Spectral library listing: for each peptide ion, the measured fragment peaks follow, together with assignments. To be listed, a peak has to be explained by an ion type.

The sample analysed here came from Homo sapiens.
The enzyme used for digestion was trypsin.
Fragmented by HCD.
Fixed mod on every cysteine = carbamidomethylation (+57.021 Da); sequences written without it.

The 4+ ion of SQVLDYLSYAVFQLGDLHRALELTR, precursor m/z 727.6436
120.082 20 F immonium
136.077 50 Y immonium
175.120 18 y1
185.166 12 VL-28 internal
198.089 6 b2-18
199.073 11 b2-17
201.124 7 LS internal
213.161 8 VL internal
216.099 100 b2
223.109 9 SY-28 internal
229.121 8 LD internal
251.104 26 SY internal
276.137 13 FQ internal
279.099 13 DY internal
304.132 6 SYA-18 internal
315.168 29 b3
322.141 8 SYA internal
328.189 10 VLD internal
389.254 21 y3
392.184 20 LDY internal
554.837 36 y9^2+
640.860 18 y11^2+
697.406 21 y12^2+
702.416 14 y6
752.921 11 y13-17^2+
761.430 10 y13^2+
834.968 35 y14^2+
884.501 19 y15^2+
885.002 25 y15^2+ iso1
920.021 24 y16^2+
1001.553 15 y17^2+
1045.073 32 y18^2+
1101.605 9 y19^2+
1108.665 12 y9
Match probability: 0.99

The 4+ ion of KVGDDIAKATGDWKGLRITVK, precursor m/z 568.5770
129.102 100 y1-18
130.086 12 y1-17
147.113 14 y1
159.092 12 W immonium
211.145 5 b2-17
515.246 5 b5
550.852 19 y9^2+
564.323 7 precursor-17^4+
564.571 8 precursor-17^4+ iso1
628.329 6 b6
636.875 4 y11^2+
687.400 14 y12^2+
699.368 7 b7
713.913 5 y13-18^2+
715.063 7 y20^3+
722.919 21 y13^2+
786.523 15 y7
786.963 8 y14^2+
822.484 9 y15^2+
Match probability: 0.99

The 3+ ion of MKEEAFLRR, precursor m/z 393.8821
112.087 3 R-17 immonium
120.081 8 F immonium
175.119 25 y1
231.099 4 EE-28 internal
241.082 3 EE-18 internal
259.092 4 EE internal
260.143 3 b2
296.190 3 y4^2+
314.194 4 y2-17
331.709 25 y5^2+
350.202 6 y8^3+
350.537 8 y8^3+ iso1
387.225 4 y6-18^2+
396.230 26 y6^2+
427.278 10 y3-17
451.747 20 y7-18^2+
452.246 20 y7-18^2+ iso1
460.752 100 y7^2+
515.790 3 y8-18^2+
516.288 15 y8-17^2+
524.800 84 y8^2+
525.301 89 y8^2+ iso1
574.347 9 y4-17
645.386 8 y5-17
662.412 5 y5
774.426 4 y6-17
903.471 4 y7-17
Match probability: 0.99

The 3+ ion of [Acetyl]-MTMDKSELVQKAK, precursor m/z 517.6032
101.071 9 Q immonium
102.055 13 E immonium
104.053 79 M immonium
129.102 100 y1-18
146.064 67 a1
147.113 19 y1
174.058 27 b1
218.151 18 y2
228.134 9 VQ internal
244.129 15 DK internal
275.105 9 b2
346.244 13 y3
457.277 14 y4-17
474.303 23 y4
515.814 13 y9^2+
573.369 18 y5
638.852 13 y11^2+
686.459 12 y6
689.382 39 y12^2+
815.510 9 y7
902.534 26 y8
Match probability: 0.99